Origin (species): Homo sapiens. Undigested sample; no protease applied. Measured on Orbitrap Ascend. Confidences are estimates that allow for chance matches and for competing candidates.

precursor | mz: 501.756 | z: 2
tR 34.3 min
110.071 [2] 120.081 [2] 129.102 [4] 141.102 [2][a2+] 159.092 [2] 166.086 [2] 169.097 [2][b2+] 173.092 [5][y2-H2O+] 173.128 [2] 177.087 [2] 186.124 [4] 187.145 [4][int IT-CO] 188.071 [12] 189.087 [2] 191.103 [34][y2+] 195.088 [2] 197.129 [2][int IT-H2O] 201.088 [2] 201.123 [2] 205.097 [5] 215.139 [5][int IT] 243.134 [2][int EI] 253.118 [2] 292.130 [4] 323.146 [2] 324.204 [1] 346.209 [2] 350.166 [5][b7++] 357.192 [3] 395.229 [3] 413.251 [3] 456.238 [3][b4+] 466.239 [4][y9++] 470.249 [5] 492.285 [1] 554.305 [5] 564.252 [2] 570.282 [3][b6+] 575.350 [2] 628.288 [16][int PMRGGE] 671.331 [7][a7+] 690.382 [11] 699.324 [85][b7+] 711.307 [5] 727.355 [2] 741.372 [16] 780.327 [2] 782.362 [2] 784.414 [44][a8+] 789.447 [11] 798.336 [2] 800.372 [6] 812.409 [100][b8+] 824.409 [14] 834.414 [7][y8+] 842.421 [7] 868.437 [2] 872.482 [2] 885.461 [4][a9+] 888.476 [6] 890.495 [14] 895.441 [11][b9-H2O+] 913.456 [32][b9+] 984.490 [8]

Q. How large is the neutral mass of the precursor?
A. In daltons, 1001.497, from (m/z − 1.00728) × 2.

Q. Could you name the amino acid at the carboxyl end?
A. Alanine, i.e. A.

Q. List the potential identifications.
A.
* APMRGGEITA	99%

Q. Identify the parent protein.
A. Protein HEG homolog 1 (HEG1, Q9ULI3), residues 447 to 456.